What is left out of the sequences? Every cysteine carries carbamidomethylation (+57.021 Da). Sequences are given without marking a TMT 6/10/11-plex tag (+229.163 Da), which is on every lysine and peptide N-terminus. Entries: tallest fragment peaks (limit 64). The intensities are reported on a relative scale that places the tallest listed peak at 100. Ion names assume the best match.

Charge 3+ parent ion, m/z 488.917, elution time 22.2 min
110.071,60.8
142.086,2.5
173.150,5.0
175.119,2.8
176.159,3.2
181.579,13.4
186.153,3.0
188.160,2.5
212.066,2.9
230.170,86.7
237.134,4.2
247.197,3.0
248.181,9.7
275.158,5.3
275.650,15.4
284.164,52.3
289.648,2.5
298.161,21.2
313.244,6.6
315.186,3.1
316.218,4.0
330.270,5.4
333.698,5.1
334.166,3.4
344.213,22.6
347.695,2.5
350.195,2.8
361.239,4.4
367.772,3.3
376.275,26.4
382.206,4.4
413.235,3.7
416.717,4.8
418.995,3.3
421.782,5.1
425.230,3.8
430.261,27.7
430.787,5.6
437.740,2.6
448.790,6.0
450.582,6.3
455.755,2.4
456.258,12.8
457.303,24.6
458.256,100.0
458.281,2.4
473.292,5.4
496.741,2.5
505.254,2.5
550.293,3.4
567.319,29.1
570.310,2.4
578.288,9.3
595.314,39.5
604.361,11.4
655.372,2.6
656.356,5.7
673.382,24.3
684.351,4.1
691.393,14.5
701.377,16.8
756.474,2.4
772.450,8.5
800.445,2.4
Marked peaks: 376.275 (y1 +K); 604.361 (y3 +NN); 344.213 (b1 +N); 458.256 (b2 +N); 595.314 (b3 +H); 298.161 (b3^2); 347.695 (b4^2 +V); 473.292 (y2-NH3); 673.382 (y4-H3PO4); 772.450 (y5-H3PO4); 578.288 (b3-NH3); 289.648 (b3-NH3^2); 382.206 (b5-H3PO4^2); 316.218 (a1); 430.261 (a2); 567.319 (a3); 456.258 (precursor-H3PO4^3); 237.134 (internal HV); 110.071 (immonium H); 230.170 (tag ion)
Match: NNHVS[Phospho]NNK
Chance of being right: 99%
Modifications: phosphorylation on S5; Chemical formula: C52[13C]8H100N17[15N]2O21P; Backbone bonds with an ion: 6 of 7; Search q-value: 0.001; Protein's organism: Plasmodium falciparum; Neutral mass: 1463.729 Da

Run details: In terms of species, the sample is from Plasmodium falciparum 3D7. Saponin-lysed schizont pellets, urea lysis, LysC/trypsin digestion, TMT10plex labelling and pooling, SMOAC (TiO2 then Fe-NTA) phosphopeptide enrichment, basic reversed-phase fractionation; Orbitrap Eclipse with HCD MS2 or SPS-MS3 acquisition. Protease: trypsin. The peptide ions were fragmented by HCD; the mass spectrometer was Orbitrap Eclipse.